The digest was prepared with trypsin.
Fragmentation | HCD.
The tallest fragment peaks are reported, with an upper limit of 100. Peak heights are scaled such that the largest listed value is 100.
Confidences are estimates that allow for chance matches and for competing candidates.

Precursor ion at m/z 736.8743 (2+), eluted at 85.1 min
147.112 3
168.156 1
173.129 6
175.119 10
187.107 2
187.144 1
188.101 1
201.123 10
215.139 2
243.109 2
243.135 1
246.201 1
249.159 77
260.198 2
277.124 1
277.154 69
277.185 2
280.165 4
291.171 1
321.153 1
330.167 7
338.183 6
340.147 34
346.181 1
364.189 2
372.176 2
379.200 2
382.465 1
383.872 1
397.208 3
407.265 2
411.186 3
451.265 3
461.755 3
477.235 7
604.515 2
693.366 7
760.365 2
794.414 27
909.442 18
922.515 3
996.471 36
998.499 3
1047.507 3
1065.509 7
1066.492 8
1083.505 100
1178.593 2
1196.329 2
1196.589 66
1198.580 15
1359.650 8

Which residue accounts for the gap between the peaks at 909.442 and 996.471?
The spacing comes out at 87.029. That corresponds to serine (S), residue mass 87.032.

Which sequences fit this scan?
IYISSDTNQIYR, probability 0.99

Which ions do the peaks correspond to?
internal IS-CO = 173.129; y(1) = 175.119; internal IS = 201.123; internal NQ = 243.109; a(2) = 249.159; b(2) = 277.154; y(2)-NH3 = 321.153; y(2) = 338.183; internal YIS = 364.189; y(3) = 451.265; y(5) = 693.366; y(6) = 794.414; y(7) = 909.442; y(8) = 996.471; y(9) = 1083.505; y(10) = 1196.589; y(11) = 1359.650

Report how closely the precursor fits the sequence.
Using the theoretical m/z of 736.8726, one obtains an error of +2.3 ppm.

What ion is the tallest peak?
m/z 1083.505 corresponds to y(9), i.e. the last 9 residues (SSDTNQIYR), charge 1+.

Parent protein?
Cell wall surface anchor family protein (Bd3182, Q6MIH5, Bdellovibrio bacteriovorus), residues 396 to 407.

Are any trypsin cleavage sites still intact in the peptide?
No missed cleavages.